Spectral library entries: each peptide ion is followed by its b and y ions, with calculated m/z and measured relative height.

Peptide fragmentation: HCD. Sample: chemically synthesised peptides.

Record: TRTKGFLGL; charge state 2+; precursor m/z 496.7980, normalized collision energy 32
(132.102,530) y1+
(189.123,722) y2+
(258.156,77) b2+
(302.207,212) y3+
(346.198,260) b6++
(402.740,597) b7++
(431.251,139) b8++
(487.299,340) b4+
(544.320,382) b5+
(691.389,999) b6+
(804.473,563) b7+
(861.494,260) b8+

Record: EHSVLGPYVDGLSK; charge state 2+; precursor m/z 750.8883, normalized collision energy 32
(147.113,116) y1+
(234.145,251) y2+
(267.109,999) b2+
(347.229,36) y3+
(354.141,385) b3+
(404.250,409) y4+
(439.735,10) y8++
(453.209,193) b4+
(519.277,263) y5+
(549.267,22) b10++
(566.293,155) b5+
(618.346,138) y6+
(623.315,83) b6+
(686.367,89) y13++
(720.367,10) b7+
(781.409,27) y7+
(878.462,288) y8+
(883.431,36) b8+
(935.483,813) y9+
(982.499,25) b9+
(1048.567,491) y10+
(1147.636,199) y11+
(1154.548,31) b11+
(1234.668,437) y12+
(1267.632,19) b12+

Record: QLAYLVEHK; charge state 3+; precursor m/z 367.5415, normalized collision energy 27
(142.589,23) y2++
(147.113,130) y1+
(207.111,490) y3++
(242.150,92) b2+
(256.645,147) y4++
(284.172,564) y2+
(313.187,353) b3+
(394.719,227) y6++
(413.214,442) y3+
(430.237,436) y7++
(476.250,89) b4+
(477.756,17) b8++
(512.283,999) y4+
(625.367,675) y5+
(788.430,118) y6+
(859.467,48) y7+

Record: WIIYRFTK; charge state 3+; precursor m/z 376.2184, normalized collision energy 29
(147.113,179) y1+
(248.160,56) y2+
(276.169,12) y4++
(300.171,15) b2+
(357.700,211) y5++
(395.229,45) y3+
(414.242,292) y6++
(470.784,185) y7++
(551.330,120) y4+
(714.393,999) y5+
(827.477,391) y6+

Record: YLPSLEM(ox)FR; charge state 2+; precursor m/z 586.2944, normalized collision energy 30
(175.119,10) y1+
(277.155,76) b2+
(322.187,9) y2+
(356.178,3) y5++
(399.694,4) y6++
(448.221,999) y7++
(469.223,26) y3+
(504.763,17) y8++
(598.265,70) y4+
(711.349,131) y5+
(798.381,248) y6+
(895.434,458) y7+

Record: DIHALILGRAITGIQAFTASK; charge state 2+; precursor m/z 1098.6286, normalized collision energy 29
(147.113,295) y1+
(229.118,184) b2+
(234.145,201) y2+
(305.182,373) y3+
(366.177,329) b3+
(406.230,509) y4+
(437.214,375) b4+
(550.298,530) b5+
(553.298,530) y5+
(624.335,399) y6+
(663.382,482) b6+
(666.393,316) b13++
(752.394,412) y7+
(776.466,239) b7+
(786.965,697) b15++
(822.483,999) b16++
(896.017,259) b17++
(922.499,185) y9+
(946.541,307) b18++
(982.060,197) b19++
(1023.547,255) y10+
(1041.115,392) y20++
(1173.710,346) b11+
(1274.758,178) b12+
(1444.863,306) b14+

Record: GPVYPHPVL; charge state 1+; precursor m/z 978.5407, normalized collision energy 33
(155.081,114) b2+
(231.170,25) y2+
(254.150,259) b3+
(328.223,999) y3+
(417.213,140) b4+
(465.282,302) y4+
(514.266,149) b5+
(562.335,828) y5+
(651.325,998) b6+
(725.398,198) y6+
(748.378,72) b7+
(824.466,19) y7+
(847.446,177) b8+
(921.519,34) y8+

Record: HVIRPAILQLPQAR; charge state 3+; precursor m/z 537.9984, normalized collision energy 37
(175.119,685) y1+
(236.137,155) y4++
(237.135,249) b2+
(246.156,64) y2+
(337.708,165) b6++
(350.219,41) b3+
(374.215,101) y3+
(394.250,185) b7++
(450.793,122) b8++
(471.267,999) y4+
(514.822,217) b9++
(553.838,44) y10++
(571.364,47) b10++
(584.352,312) y5+
(631.888,43) y11++
(674.410,146) b6+
(688.430,642) y12++
(712.410,228) y6+
(737.964,937) y13++
(787.494,174) b7+
(825.494,182) y7+
(900.578,125) b8+
(1028.636,165) b9+
(1106.668,236) y10+

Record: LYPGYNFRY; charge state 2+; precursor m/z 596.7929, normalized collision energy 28
(182.081,8) y1+
(277.155,49) b2+
(338.182,3) y2+
(381.682,2) y5++
(458.719,999) y7++
(485.251,11) y3+
(540.251,27) y8++
(599.294,29) y4+
(762.357,44) y5+
(819.378,112) y6+
(916.431,343) y7+
(1079.495,3) y8+

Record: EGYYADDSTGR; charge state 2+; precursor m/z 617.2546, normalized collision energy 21
(175.119,18) y1+
(187.071,83) b2+
(232.140,78) y2+
(333.188,64) y3+
(350.135,301) b3+
(420.220,120) y4+
(442.691,225) y8++
(513.198,94) b4+
(524.223,205) y9++
(535.247,215) y5+
(552.733,18) y10++
(584.235,81) b5+
(650.274,844) y6+
(699.262,32) b6+
(721.311,999) y7+
(814.289,16) b7+
(884.374,544) y8+
(901.321,7) b8+
(1047.438,48) y9+
(1104.459,12) y10+

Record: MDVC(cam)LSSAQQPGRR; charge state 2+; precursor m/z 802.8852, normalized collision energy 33
(175.119,134) y1+
(247.075,125) b2+
(331.220,12) y2+
(346.143,76) b3+
(406.728,12) y7++
(450.244,22) y8++
(485.294,51) y4+
(493.760,21) y9++
(506.174,47) b4+
(550.302,33) y10++
(619.258,23) b5+
(630.317,62) y11++
(679.852,999) y12++
(737.365,26) y13++
(812.449,22) y7+
(864.359,13) b8+
(899.481,27) y8+
(986.513,44) y9+
(1099.597,24) y10+
(1120.476,14) b10+
(1259.627,19) y11+
(1430.651,52) b13+

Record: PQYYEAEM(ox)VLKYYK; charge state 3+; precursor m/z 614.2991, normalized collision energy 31
(147.113,499) y1+
(226.119,999) b2+
(310.176,269) y2+
(357.713,42) y5++
(389.182,252) b3+
(473.239,260) y3+
(480.765,145) y7++
(545.286,39) y8++
(552.245,123) b4+
(580.805,170) y9++
(601.334,264) y4+
(645.326,164) y10++
(681.288,187) b5+
(714.419,395) y5+
(726.858,220) y11++
(752.325,188) b6+
(766.361,33) b12++
(808.389,491) y12++
(813.487,257) y6+
(872.419,140) y13++
(881.368,134) b7+
(960.522,121) y7+
(1028.403,43) b8+
(1089.565,89) y8+
(1127.471,48) b9+
(1160.602,102) y9+
(1240.555,39) b10+
(1289.645,108) y10+
(1452.708,25) y11+